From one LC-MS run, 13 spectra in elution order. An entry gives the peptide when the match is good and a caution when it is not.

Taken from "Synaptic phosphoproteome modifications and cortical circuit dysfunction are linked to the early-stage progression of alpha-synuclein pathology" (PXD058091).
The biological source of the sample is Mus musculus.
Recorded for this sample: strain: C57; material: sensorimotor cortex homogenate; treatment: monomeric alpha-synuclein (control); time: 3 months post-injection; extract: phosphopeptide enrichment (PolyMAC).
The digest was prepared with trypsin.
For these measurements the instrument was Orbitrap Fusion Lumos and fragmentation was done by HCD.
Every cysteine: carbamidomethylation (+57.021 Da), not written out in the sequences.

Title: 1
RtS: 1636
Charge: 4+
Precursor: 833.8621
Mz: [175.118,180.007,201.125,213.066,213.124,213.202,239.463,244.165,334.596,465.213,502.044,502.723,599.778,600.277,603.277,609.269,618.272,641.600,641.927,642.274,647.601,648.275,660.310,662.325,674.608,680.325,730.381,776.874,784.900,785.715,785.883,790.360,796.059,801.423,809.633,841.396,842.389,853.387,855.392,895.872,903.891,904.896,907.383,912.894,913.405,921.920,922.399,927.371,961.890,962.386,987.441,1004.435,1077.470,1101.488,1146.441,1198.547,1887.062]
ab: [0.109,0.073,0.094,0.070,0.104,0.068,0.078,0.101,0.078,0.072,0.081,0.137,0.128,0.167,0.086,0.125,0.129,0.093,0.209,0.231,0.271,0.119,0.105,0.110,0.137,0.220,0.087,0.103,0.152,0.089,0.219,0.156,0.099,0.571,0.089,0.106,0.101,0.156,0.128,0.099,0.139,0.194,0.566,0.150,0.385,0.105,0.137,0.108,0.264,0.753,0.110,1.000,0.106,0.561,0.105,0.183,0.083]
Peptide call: QQS[+79.9663]QPTKESS[+79.9663]PPREEAPPPPPPTEDSCAK, 0.20; alternatively QQSQPTKES[+79.9663]S[+79.9663]PPREEAPPPPPPTEDSCAK, 0.20; alternatively QQSQPT[+79.9663]KESS[+79.9663]PPREEAPPPPPPTEDSCAK, 0.10
Neutral mass: 3331.419 Da
Ions assigned for the first candidate: 1004.435 = y9; 962.386 = b16-NH3++; 907.383 = y8; 1101.488 = y10; 647.601 = b16+++; 961.890 = b16-H2O++; 1198.547 = y11; 600.277 = y11++ M+1; 502.723 = y9++; 599.778 = y11++; 201.125 = y2-NH3; 465.213 = y4

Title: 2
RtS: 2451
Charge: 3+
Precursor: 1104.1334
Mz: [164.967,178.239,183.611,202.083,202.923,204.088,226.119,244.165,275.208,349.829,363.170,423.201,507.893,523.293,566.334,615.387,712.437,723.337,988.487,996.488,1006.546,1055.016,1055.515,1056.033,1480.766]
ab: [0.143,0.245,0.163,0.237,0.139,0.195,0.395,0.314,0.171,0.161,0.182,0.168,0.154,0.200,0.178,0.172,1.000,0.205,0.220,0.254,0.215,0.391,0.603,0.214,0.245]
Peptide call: GGSLGCQTETDPDTQS[+79.9663]PPYMGATS[+79.9663]PPKDKK, 0.25; alternatively GGSLGCQTET[+79.9663]DPDTQSPPYMGATS[+79.9663]PPKDKK, 0.05
Neutral mass: 3309.378 Da
Ions assigned for the first candidate: 712.437 = y6; 202.083 = b3; 566.334 = internal PPKDK; 615.387 = y5; 275.208 = y2

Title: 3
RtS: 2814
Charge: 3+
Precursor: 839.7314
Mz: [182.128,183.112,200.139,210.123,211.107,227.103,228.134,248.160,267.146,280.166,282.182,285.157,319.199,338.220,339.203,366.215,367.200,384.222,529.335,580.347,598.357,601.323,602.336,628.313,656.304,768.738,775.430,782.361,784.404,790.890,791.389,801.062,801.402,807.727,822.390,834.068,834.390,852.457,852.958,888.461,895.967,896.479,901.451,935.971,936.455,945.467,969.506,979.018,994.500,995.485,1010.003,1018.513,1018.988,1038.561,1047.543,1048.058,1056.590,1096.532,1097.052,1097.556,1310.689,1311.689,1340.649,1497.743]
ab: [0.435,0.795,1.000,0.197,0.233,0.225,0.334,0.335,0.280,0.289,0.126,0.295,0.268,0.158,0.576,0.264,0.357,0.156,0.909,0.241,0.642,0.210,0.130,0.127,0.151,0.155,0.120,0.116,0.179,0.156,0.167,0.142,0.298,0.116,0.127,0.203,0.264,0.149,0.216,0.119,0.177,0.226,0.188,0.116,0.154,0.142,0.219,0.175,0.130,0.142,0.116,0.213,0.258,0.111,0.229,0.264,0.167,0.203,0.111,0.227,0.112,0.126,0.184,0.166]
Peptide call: QVGVFSPARS[+79.9663]PGTEEAKS[+79.9663]PLATK, 0.85
PTMs: phosphorylation on S10 and phosphorylation on S18 | Monoisotopic mass: 2516.1713 Da | Precursor error: +0.4 ppm | Share of listed intensity explained: 43% | Protein's organism: Mus musculus | Neutral mass: 2516.172 Da
Ions assigned: 200.139 = a2; 529.335 = y5; 598.357 = y6-H3PO4; 367.200 = b4-NH3; 248.160 = y2; 228.134 = b2; 285.157 = b3; 267.146 = b3-H2O; 319.199 = y3; 366.215 = b4-H2O; 211.107 = b2-NH3; 1018.513 = y19-H3PO4++; 834.068 = precursor-NH3+++; 1096.532 = y21-H3PO4++; 210.123 = b2-H2O; 901.451 = y17-H3PO4++; 384.222 = b4; 656.304 = y12++; 1311.689 = y13-H3PO4 M+1; 282.182 = internal PLA; 1310.689 = y13-H3PO4

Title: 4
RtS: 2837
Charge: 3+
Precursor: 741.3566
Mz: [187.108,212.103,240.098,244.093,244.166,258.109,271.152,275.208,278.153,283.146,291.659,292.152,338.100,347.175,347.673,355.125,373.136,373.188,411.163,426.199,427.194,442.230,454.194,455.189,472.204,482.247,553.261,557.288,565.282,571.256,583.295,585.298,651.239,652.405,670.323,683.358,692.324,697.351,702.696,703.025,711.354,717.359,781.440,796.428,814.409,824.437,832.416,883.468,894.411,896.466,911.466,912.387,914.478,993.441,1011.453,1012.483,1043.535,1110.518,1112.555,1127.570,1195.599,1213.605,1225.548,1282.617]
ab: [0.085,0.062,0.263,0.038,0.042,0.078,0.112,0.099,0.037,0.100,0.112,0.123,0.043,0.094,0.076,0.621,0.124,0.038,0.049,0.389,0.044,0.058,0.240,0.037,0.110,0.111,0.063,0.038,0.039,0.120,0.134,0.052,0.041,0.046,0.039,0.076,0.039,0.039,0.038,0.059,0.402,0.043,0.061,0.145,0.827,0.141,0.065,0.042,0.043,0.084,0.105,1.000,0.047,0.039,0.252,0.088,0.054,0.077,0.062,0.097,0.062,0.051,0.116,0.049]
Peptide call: RNPNTQLSTS[+79.9663]FDETYIKK, 0.80; alternatively RNPNTQLST[+79.9663]SFDETYIKK, 0.15
Protein's organism: Mus musculus | Neutral mass: 2221.048 Da
Ions assigned for the first candidate: 711.354 = b6; 824.437 = b7; 583.295 = b5; 292.152 = b5++; 271.152 = b2; 482.247 = b4; 911.466 = b8; 283.146 = b5-H2O++; 275.208 = y2; 347.175 = b6-H2O++; 896.466 = y7; 347.673 = b6-NH3++; 683.358 = a6; 1112.555 = y9-H3PO4; 781.440 = y6; 1043.535 = y8; 1213.605 = y10-H3PO4; 652.405 = y5; 427.194 = internal NPNT; 883.468 = a8; 565.282 = b5-H2O

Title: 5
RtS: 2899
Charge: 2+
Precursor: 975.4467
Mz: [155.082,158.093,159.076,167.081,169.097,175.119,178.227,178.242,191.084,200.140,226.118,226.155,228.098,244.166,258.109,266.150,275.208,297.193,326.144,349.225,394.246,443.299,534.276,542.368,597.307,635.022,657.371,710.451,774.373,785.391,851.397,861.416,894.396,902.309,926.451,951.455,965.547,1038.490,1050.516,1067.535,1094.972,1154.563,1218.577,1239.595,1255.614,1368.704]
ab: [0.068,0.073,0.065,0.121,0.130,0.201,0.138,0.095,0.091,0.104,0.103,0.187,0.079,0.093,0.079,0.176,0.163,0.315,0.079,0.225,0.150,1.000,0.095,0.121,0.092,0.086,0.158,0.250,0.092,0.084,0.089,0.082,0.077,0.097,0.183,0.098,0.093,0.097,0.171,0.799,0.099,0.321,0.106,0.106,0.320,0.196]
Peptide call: SAS[+79.9663]QGALTSPPVSFNNHR, 0.75; alternatively S[+79.9663]ASQGALTSPPVSFNNHR, 0.15
Protein's organism: Mus musculus | Neutral mass: 1948.879 Da
Ions assigned for the first candidate: 1067.535 = y9; 1154.563 = y10; 1255.614 = y11; 175.119 = y1; 1368.704 = y12; 926.451 = precursor-H3PO4++; 1050.516 = y9-NH3; 534.276 = y9++; 597.307 = b7-H3PO4; 774.373 = y6; 785.391 = b9-H3PO4; 228.098 = b3-H3PO4; 158.093 = y1-NH3; 159.076 = b2

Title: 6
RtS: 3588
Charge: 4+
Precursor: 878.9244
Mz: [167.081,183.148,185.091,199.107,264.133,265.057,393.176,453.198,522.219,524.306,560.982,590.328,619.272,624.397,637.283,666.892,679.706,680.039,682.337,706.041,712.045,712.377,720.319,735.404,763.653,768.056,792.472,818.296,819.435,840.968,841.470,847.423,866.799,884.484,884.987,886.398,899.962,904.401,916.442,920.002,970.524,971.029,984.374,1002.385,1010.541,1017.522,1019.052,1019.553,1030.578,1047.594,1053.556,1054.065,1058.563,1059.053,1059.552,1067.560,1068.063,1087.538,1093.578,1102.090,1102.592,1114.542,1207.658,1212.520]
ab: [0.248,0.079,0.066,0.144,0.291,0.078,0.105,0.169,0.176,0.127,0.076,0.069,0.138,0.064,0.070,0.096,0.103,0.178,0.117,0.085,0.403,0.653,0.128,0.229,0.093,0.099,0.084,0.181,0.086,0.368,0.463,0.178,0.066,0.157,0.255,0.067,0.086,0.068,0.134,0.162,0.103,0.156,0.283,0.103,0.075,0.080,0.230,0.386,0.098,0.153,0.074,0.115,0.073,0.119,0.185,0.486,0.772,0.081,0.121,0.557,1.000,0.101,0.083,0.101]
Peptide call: TPS[+79.9663]PPEEPSPLPS[+79.9663]PTASPNHTLAPASPAPVRPR, 0.80; alternatively T[+79.9663]PSPPEEPSPLPS[+79.9663]PTASPNHTLAPASPAPVRPR, 0.05
Neutral mass: 3511.668 Da
Ions assigned for the first candidate: 1102.592 = y22-H3PO4++ M+1; 1102.090 = y22-H3PO4++; 841.470 = y16++ M+1; 1019.553 = y20++ M+1; 840.968 = y16++; 984.374 = b9-H2O; 884.987 = y17++ M+1; 1019.052 = y20++; 818.296 = b7; 680.039 = y20+++ M+1; 453.198 = internal PPEE; 920.002 = y18++; 884.484 = y17++; 971.029 = y19++ M+1; 1047.594 = y10; 199.107 = b2; 720.319 = b7-H3PO4; 524.306 = y10++; 1054.065 = y21-H3PO4++ M+1; 679.706 = y20+++; 1002.385 = b9; 970.524 = y19++; 1212.520 = b11; 1114.542 = b11-H3PO4; 1030.578 = y10-NH3; 666.892 = y13++; 792.472 = y7; 1017.522 = y29+++; 560.982 = y16+++; 1010.541 = y20-NH3++; 1053.556 = y21-H3PO4++; 637.283 = internal PPEEPS; 904.401 = b9-H3PO4; 624.397 = y5

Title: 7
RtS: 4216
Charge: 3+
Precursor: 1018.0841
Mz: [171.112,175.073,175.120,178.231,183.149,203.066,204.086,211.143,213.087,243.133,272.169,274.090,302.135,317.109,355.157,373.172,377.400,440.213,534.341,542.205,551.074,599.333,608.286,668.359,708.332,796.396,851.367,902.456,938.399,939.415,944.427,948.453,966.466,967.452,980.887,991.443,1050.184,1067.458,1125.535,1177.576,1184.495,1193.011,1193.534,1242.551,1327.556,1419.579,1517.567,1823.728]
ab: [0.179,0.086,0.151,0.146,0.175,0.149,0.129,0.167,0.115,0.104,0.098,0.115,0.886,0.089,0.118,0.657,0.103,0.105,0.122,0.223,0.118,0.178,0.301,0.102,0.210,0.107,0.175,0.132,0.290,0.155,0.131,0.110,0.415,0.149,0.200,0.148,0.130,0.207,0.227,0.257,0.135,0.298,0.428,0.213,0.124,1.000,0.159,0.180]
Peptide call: SDVAVPLT[+79.9663]LHGYSDPGS[+79.9663]EESGADCSVSR, 0.55; alternatively SDVAVPLTLHGYS[+79.9663]DPGS[+79.9663]EESGADCSVSR, 0.30
Protein's organism: Mus musculus | Neutral mass: 3051.230 Da
Ions assigned for the first candidate: 1419.579 = y14-H3PO4; 302.135 = b3; 373.172 = b4; 608.286 = y5; 938.399 = y9; 1067.458 = y10; 171.112 = internal VA; 851.367 = y8; 183.149 = internal PL-CO; 211.143 = internal PL; 1517.567 = y14; 175.120 = y1; 203.066 = b2; 355.157 = b4-H2O; 213.087 = internal DP; 796.396 = b16-H3PO4++; 175.073 = a2

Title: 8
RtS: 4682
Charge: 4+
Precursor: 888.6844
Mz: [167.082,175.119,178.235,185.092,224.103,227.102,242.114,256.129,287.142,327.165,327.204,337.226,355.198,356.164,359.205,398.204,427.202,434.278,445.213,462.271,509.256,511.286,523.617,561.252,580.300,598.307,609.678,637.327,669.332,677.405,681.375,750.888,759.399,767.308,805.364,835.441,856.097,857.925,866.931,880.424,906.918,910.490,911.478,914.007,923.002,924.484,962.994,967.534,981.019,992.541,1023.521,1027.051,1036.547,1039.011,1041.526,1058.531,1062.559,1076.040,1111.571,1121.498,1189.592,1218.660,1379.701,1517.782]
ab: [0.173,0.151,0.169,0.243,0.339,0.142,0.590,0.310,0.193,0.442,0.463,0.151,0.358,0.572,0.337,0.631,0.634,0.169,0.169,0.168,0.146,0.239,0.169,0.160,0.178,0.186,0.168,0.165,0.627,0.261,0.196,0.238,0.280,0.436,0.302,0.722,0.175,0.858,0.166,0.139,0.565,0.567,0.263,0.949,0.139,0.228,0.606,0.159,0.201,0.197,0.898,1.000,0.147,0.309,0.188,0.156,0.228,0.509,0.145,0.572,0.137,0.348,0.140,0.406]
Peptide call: RLNNLS[+79.9663]PASHLASSSPPPGLPSGLPSGLPSGS[+79.9663]PSR, 0.30; alternatively RLNNLSPAS[+79.9663]HLASSSPPPGLPSGLPSGLPSGS[+79.9663]PSR, 0.10; alternatively RLNNLS[+79.9663]PASHLASSSPPPGLPSGLPSGLPS[+79.9663]GSPSR, 0.05
Neutral mass: 3550.708 Da
Ions assigned for the first candidate: 1023.521 = y11-H3PO4; 669.332 = y7-H3PO4; 1121.498 = y11; 767.308 = y7; 1517.782 = b15-H3PO4; 359.205 = y3; 1039.011 = b20++; 759.399 = b15-H3PO4++; 561.252 = y11++; 175.119 = y1

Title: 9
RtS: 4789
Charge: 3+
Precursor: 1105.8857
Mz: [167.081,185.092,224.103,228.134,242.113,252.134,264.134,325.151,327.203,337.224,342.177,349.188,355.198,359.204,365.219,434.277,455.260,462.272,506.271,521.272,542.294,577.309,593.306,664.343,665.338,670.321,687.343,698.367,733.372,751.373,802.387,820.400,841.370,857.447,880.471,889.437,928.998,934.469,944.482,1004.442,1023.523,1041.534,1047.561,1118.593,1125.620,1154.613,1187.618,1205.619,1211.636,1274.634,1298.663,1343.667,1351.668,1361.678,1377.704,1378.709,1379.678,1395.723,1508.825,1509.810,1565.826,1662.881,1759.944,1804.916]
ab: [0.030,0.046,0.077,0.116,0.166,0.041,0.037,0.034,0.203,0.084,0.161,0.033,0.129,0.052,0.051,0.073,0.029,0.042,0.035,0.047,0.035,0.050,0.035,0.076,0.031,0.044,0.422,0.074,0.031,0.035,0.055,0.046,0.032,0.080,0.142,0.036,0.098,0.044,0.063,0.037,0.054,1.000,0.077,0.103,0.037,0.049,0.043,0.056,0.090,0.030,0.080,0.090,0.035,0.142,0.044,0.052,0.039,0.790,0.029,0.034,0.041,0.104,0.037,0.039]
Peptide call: LNNLSPASHLASSS[+79.9663]PPPGLPSGLPSGLPSGSPSR, 0.70; alternatively LNNLSPASHLASS[+79.9663]SPPPGLPSGLPSGLPSGSPSR, 0.20; alternatively LNNLSPASHLAS[+79.9663]SSPPPGLPSGLPSGLPSGSPSR, 0.05
Protein's organism: Mus musculus | Neutral mass: 3314.635 Da
Ions assigned for the first candidate: 1041.534 = y11; 1395.723 = y15; 687.343 = y7; 242.113 = internal PSG; 342.177 = b3; 880.471 = y19++; 1361.678 = b14-H3PO4; 355.198 = internal GLPS; 228.134 = b2; 1662.881 = y18; 1118.593 = b11; 928.998 = y20++; 1211.636 = y13; 857.447 = y9; 1298.663 = y14; 224.103 = internal PSG-H2O; 1047.561 = b10; 698.367 = y15++; 944.482 = y10; 1205.619 = b12; 1023.523 = y11-H2O; 1378.709 = y15-NH3; 359.204 = y3; 365.219 = internal PPGL; 577.309 = internal PASHLA; 1154.613 = y12; 521.272 = y11++; 185.092 = internal SP; 670.321 = y7-NH3; 1377.704 = y15-H2O; 934.469 = b9; 1187.618 = b12-H2O; 462.272 = internal PPPGL; 1565.826 = y17; 252.134 = y5++; 1759.944 = y19; 542.294 = b5; 506.271 = internal PASHL; 325.151 = b3-NH3; 349.188 = internal PPPG; 1274.634 = b13-H2O; 167.081 = internal SP-H2O; 1508.825 = y16; 455.260 = b4

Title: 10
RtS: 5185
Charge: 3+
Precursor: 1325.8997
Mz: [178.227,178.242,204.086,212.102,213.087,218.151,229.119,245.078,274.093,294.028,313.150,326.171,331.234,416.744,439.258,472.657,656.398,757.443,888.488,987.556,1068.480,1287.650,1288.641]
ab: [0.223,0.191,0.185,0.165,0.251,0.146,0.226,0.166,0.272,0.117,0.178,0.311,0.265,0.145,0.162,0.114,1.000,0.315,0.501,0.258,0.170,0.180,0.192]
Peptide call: IDEPNT[+79.9663]PYHNMIGDDEDAYSDSEGNEVMTPDILAK, 0.35; alternatively IDEPNTPYHNMIGDDEDAYS[+79.9663]DSEGNEVMTPDILAK, 0.15; alternatively IDEPNTPYHNMIGDDEDAYSDS[+79.9663]EGNEVMTPDILAK, 0.10
Neutral mass: 3974.677 Da
Ions assigned for the first candidate: 656.398 = y6; 888.488 = y8; 757.443 = y7; 326.171 = internal PDI; 331.234 = y3; 987.556 = y9; 213.087 = internal PD; 229.119 = b2; 1287.650 = y12; 245.078 = internal DE; 212.102 = internal PN; 439.258 = internal PDIL; 218.151 = y2

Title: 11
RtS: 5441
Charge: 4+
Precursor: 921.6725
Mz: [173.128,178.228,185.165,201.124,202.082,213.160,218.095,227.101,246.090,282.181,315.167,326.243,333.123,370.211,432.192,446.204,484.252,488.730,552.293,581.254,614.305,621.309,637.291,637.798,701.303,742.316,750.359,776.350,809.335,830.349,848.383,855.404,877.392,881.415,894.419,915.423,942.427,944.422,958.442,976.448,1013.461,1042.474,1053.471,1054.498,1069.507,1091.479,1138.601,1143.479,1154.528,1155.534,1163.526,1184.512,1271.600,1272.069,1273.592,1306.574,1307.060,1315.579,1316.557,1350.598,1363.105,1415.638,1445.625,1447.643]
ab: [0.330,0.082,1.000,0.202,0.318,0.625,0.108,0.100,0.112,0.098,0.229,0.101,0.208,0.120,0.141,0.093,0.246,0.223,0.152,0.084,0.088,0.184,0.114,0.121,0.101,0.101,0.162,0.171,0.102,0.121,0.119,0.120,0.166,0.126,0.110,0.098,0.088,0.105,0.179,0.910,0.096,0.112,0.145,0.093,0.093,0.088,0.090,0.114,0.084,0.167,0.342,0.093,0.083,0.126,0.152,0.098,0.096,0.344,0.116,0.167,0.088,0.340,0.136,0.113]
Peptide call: VILSNMVSISSEPFGHLVDDGDIS[+79.9663]DPEEHHAEK, 0.90
PTMs: phosphorylation on S24 | Monoisotopic mass: 3682.6498 Da | Precursor error: +3.0 ppm | Share of listed intensity explained: 60% | Protein's organism: Mus musculus | Neutral mass: 3682.661 Da
Ions assigned: 185.165 = a2; 976.448 = y8; 213.160 = b2; 1163.526 = y21-H3PO4++; 173.128 = internal LS-CO; 202.082 = internal SN; 484.252 = y4; 315.167 = internal LSN; 488.730 = y8++; 333.123 = internal SNM; 201.124 = internal LS; 621.309 = y5; 958.442 = y8-H2O; 750.359 = y6; 552.293 = internal PFGHL; 1273.592 = y11-H3PO4; 432.192 = internal SNMV; 1445.625 = y13-H3PO4; 637.798 = y11-H3PO4++ M+1; 637.291 = y11-H3PO4++; 246.090 = internal NM; 218.095 = internal NM-CO; 944.422 = y17-H3PO4++; 326.243 = b3; 701.303 = internal PEEHHA; 227.101 = internal EP; 446.204 = internal LSNM; 1091.479 = y9

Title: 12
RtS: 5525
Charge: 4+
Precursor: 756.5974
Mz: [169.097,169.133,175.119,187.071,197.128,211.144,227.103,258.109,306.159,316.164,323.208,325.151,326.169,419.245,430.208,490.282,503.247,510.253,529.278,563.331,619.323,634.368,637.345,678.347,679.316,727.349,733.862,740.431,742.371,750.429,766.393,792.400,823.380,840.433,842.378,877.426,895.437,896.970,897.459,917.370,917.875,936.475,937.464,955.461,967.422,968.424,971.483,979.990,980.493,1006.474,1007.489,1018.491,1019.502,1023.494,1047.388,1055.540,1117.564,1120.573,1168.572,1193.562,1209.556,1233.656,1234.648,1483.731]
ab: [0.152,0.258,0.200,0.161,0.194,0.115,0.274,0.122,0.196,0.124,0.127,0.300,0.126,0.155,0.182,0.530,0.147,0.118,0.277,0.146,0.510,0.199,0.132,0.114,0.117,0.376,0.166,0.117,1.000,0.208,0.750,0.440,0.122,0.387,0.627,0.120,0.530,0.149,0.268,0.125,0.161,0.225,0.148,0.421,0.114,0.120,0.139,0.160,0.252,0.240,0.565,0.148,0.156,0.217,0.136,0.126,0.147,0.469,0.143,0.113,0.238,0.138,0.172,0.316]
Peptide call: S[+79.9663]PGTPAGEGSGSPPKWQIGEQEFEALMR, 0.55; alternatively SPGT[+79.9663]PAGEGSGSPPKWQIGEQEFEALMR, 0.20; alternatively SPGTPAGEGSGS[+79.9663]PPKWQIGEQEFEALMR, 0.05
Protein's organism: Mus musculus | Neutral mass: 3022.360 Da
Ions assigned for the first candidate: 766.393 = y6; 490.282 = y4; 895.437 = y7; 619.323 = y5; 325.151 = b4-H3PO4; 980.493 = y16++ M+1; 1006.474 = y8-NH3; 1209.556 = y10; 1023.494 = y8; 750.429 = internal PPKWQI; 175.119 = y1; 306.159 = y2; 979.990 = y16++; 419.245 = y3; 503.247 = y8-H2O++; 971.483 = y16-NH3++; 1047.388 = b12-H2O; 637.345 = internal PPKWQ; 323.208 = internal PPK; 258.109 = internal AGE; 877.426 = y7-H2O; 968.424 = b12-H3PO4 M+1; 967.422 = b12-H3PO4

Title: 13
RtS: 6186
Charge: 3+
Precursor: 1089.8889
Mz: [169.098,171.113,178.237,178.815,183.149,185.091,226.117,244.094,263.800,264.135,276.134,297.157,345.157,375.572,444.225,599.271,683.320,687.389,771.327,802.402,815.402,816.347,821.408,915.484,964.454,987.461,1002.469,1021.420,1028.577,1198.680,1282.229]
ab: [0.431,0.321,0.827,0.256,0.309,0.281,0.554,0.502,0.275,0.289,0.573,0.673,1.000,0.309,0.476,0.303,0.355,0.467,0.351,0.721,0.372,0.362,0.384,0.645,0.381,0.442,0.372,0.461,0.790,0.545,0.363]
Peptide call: FQS[+79.9663]VPAQPGQTSPLLQYFGILLDQGQLNK, 0.35; alternatively FQSVPAQPGQTS[+79.9663]PLLQYFGILLDQGQLNK, 0.30; alternatively FQSVPAQPGQTSPLLQY[+79.9663]FGILLDQGQLNK, 0.20
Neutral mass: 3266.645 Da
Ions assigned for the first candidate: 345.157 = b3-H3PO4; 1028.577 = y9; 802.402 = y7; 297.157 = internal PAQ; 915.484 = y8; 276.134 = b2; 1198.680 = y11; 444.225 = b4-H3PO4; 687.389 = y6